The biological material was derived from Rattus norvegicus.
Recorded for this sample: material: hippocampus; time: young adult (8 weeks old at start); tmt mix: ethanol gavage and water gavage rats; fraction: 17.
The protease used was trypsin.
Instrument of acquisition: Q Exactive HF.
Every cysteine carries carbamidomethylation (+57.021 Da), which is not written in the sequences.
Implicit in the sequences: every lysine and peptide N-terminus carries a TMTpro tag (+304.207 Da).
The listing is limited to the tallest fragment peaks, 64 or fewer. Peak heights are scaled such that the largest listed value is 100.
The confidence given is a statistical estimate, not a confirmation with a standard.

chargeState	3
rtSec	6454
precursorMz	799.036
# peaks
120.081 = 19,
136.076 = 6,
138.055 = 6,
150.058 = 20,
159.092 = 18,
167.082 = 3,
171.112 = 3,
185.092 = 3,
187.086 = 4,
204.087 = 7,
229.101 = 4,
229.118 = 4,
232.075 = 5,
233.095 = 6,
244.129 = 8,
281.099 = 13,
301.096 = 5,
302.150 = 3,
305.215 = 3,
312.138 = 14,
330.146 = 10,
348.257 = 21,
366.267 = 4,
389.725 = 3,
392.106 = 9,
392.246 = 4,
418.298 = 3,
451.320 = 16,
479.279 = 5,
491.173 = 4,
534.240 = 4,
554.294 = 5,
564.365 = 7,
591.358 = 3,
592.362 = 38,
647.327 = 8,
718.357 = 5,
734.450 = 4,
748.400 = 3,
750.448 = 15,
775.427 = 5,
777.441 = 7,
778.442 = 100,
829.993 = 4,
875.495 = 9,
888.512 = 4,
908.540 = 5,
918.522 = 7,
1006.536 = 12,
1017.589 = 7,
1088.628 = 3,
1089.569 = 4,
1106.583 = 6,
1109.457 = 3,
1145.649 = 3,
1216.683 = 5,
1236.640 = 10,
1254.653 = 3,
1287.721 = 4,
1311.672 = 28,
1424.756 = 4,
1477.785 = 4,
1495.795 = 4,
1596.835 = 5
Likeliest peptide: SSLWPMTFGLACCAVEMM
Reliability: 99%
Formula: C98[13C]7H164N22[15N]2O29S5 | Theoretical neutral mass: 2394.0875 Da | Intensity explained: 67% | Backbone bonds with an ion: 12 of 17 | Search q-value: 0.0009 | Source protein: NADH dehydrogenase [ubiquinone] iron-sulfur protein 7, mitochondrial (Ndufs7, F7ELE5) | Protein positions: 135-152 | Species: Rattus norvegicus | Measured neutral mass: 2394.086 Da | Peptide ends: one end was not made by the enzyme | Order not shown by the fragments: T7-F8, C12-E16
Marked peaks:
immonium F 120.081
y1 150.058
immonium W 159.092
int GL 171.112
int PM 229.101
int VE 229.118
int AC 232.075
int MT 233.095
y2 281.099
cleaved tag 305.215
int PMT-H2O 312.138
int PMT 330.146
int ACC 392.106
b1 392.246
b2 479.279
int CCAV 491.173
int PMTFG 534.240
a3 564.365
b3 592.362
a4 750.448
b4 778.442
b5 875.495
b6 1006.536
b7-H2O 1089.569
b8-H2O 1236.640
b8 1254.653
b9 1311.672
b10 1424.756
b11-H2O 1477.785
b11 1495.795